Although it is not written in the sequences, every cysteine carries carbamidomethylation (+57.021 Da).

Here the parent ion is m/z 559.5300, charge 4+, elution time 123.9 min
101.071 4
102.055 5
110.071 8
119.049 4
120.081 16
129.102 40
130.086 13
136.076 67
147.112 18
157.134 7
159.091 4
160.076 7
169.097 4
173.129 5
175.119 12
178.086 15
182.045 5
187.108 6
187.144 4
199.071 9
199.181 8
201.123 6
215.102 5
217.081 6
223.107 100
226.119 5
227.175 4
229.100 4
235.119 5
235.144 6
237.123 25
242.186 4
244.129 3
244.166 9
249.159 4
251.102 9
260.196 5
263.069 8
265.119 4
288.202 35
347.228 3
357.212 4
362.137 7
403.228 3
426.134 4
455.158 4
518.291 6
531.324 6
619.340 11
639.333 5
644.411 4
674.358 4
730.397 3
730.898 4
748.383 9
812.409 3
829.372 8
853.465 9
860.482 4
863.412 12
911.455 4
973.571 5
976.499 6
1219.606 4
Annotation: {"102.055": "imm E", "129.102": "y1-18", "130.086": "y1-17", "136.076": "imm Y", "147.112": "y1", "173.129": "internal SL-28", "187.108": "internal VD-28", "201.123": "internal SL", "215.102": "internal VD", "223.107": "a2", "242.186": "y2-18", "244.129": "internal KD", "251.102": "b2", "260.196": "y2", "263.069": "internal DM(+15.99)", "347.228": "y3", "357.212": "internal LKD", "362.137": "internal VDM(+15.99)", "426.134": "internal DM(+15.99)Y", "518.291": "y5", "619.340": "y6", "674.358": "y12^2+", "730.898": "y13^2+", "748.383": "y7", "863.412": "y8", "976.499": "y9", "1219.606": "y11"}
ID: SYVDM(+15.99)YLKDKLDETGNSLK
Match probability: 0.90
PTMs: oxidation on M5 | Molecular formula: C97H155N23O35S | Calculated monoisotopic mass: 2234.0777 Da | Error: +5.9 ppm | Share of listed intensity explained: 58% | Bonds covered: 12 of 18 | Protein: DNA topoisomerase 2-alpha (TOP2A, P11388) | Organism: Homo sapiens | Measured neutral mass: 2234.091 Da

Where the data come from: Taxon: Homo sapiens. The sample: material: fibroblast cells; treatment: interleukin 1-beta; extract: nuclear protein fraction; method: data-dependent LC-MS/MS, Q Exactive, label-free. Protease: trypsin. The fragmentation method was HCD.